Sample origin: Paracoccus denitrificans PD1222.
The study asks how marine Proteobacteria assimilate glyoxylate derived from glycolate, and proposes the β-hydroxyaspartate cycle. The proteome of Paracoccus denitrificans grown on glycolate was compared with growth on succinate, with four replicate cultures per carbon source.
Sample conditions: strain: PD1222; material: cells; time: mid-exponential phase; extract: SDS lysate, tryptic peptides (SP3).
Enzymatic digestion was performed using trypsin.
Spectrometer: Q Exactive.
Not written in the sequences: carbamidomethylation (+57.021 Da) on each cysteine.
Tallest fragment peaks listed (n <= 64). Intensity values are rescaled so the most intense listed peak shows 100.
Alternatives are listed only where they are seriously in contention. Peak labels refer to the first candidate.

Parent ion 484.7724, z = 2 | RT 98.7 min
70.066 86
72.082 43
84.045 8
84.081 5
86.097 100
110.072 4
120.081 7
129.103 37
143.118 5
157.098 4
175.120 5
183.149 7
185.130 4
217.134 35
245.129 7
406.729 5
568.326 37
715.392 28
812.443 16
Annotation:
70.066	imm P
72.082	imm V
120.081	imm F
129.103	a2
157.098	b2
175.120	y1
217.134	internal PF-CO
245.129	internal PF
406.729	y6²⁺
568.326	y4
715.392	y5
812.443	y6
Top hit: GVPFFFVR [99%]
Modified residues: none | Chemical formula: C50H69N11O9 | Theoretical neutral mass: 967.5280 Da | Cleavages seen: 4 of 7 | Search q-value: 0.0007 | Residues the ladder does not order: G1-V2, F5-V7